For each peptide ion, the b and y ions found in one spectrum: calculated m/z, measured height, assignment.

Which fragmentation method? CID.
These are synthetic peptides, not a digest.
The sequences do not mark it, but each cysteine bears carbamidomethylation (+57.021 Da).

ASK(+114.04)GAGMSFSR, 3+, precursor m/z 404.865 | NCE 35
131.579 : 2 = y_2^2;
159.076 : 5 = b_2;
175.119 : 5 = y_1;
205.113 : 4 = y_3^2;
248.629 : 38 = y_4^2;
262.151 : 23 = y_2;
265.140 : 6 = b_5^2;
293.651 : 5 = b_6^2;
314.150 : 14 = y_5^2;
342.660 : 6 = y_6^2;
359.171 : 42 = b_7^2;
378.179 : 4 = y_7^2;
409.219 : 17 = y_3;
458.236 : 5 = b_4;
476.221 : 7 = b_9^2;
496.251 : 100 = y_4;
519.737 : 3 = b_10^2;
527.759 : 34 = y_9^2;
529.273 : 16 = b_5;
571.275 : 8 = y_10^2;
586.294 : 15 = b_6;
627.292 : 4 = y_5;
684.313 : 5 = y_6;
717.335 : 15 = b_7;
804.367 : 1 = b_8

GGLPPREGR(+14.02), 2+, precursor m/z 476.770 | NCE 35
189.135 : 8 = y_1;
228.134 : 5 = b_3;
246.156 : 65 = y_2;
266.154 : 4 = y_4^2;
314.680 : 2 = y_5^2;
325.187 : 3 = b_4;
363.206 : 100 = y_6^2;
375.199 : 14 = y_3;
382.706 : 2 = b_8^2;
419.748 : 11 = y_7^2;
422.240 : 6 = b_5;
448.259 : 9 = y_8^2;
531.300 : 1 = y_4;
578.341 : 7 = b_6;
628.353 : 10 = y_5;
707.383 : 66 = b_7;
725.405 : 14 = y_6;
764.405 : 12 = b_8

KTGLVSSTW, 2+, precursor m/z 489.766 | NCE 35
205.097 : 37 = y_1;
230.150 : 2 = b_2;
287.171 : 2 = b_3;
306.145 : 19 = y_2;
387.721 : 4 = b_8^2;
393.177 : 8 = y_3;
400.255 : 18 = b_4;
480.209 : 100 = y_4;
499.324 : 57 = b_5;
579.277 : 16 = y_5;
586.356 : 14 = b_6;
673.388 : 13 = b_7;
692.361 : 2 = y_6;
749.383 : 3 = y_7;
774.436 : 68 = b_8

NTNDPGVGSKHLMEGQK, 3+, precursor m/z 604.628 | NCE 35
216.098 : 5 = b_2;
332.193 : 3 = y_3;
421.713 : 5 = y_7^2;
445.168 : 9 = b_4;
529.277 : 1 = y_9^2;
554.263 : 2 = b_11^2;
557.787 : 2 = y_10^2;
599.242 : 10 = b_6;
635.832 : 2 = y_12^2;
676.325 : 1 = b_13^2;
684.359 : 100 = y_13^2;
705.360 : 3 = y_6;
740.846 : 3 = b_14^2;
741.872 : 17 = y_14^2;
798.894 : 58 = y_15^2;
833.386 : 2 = b_16^2;
842.364 : 5 = b_9;
849.417 : 5 = y_16^2

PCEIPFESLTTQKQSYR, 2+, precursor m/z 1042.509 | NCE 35
387.133 : 8 = b_3;
425.214 : 3 = y_3;
500.217 : 14 = b_4;
553.273 : 4 = y_4;
597.270 : 2 = b_5;
681.368 : 7 = y_5;
744.339 : 3 = b_6;
792.904 : 12 = y_13^2;
809.426 : 6 = y_6;
849.446 : 10 = y_14^2;
873.381 : 6 = b_7;
910.474 : 9 = y_7;
913.968 : 7 = y_15^2;
955.454 : 2 = b_16^2;
960.413 : 3 = b_8;
993.983 : 7 = y_16^2;
1011.522 : 21 = y_8;
1073.497 : 2 = b_9;
1124.606 : 5 = y_9;
1174.545 : 2 = b_10;
1211.638 : 17 = y_10;
1340.680 : 5 = y_11;
1403.651 : 4 = b_12;
1487.749 : 5 = y_12;
1531.746 : 5 = b_13;
1584.802 : 100 = y_13;
1659.805 : 3 = b_14;
1697.886 : 4 = y_14;
1746.837 : 1 = b_15;
1826.928 : 2 = y_15;
1909.900 : 3 = b_16

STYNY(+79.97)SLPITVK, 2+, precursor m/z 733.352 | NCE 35
246.181 : 2 = y_2;
347.229 : 11 = y_3;
460.313 : 2 = y_4;
466.193 : 2 = b_4;
557.366 : 91 = y_5;
639.312 : 100 = y_10^2;
670.450 : 13 = y_6;
689.836 : 4 = y_11^2;
709.223 : 14 = b_5;
757.482 : 26 = y_7;
796.255 : 3 = b_6;
909.339 : 17 = b_7;
1000.511 : 18 = y_8;
1114.554 : 27 = y_9;
1119.476 : 6 = b_9;
1220.523 : 2 = b_10;
1277.618 : 4 = y_10;
1319.592 : 4 = b_11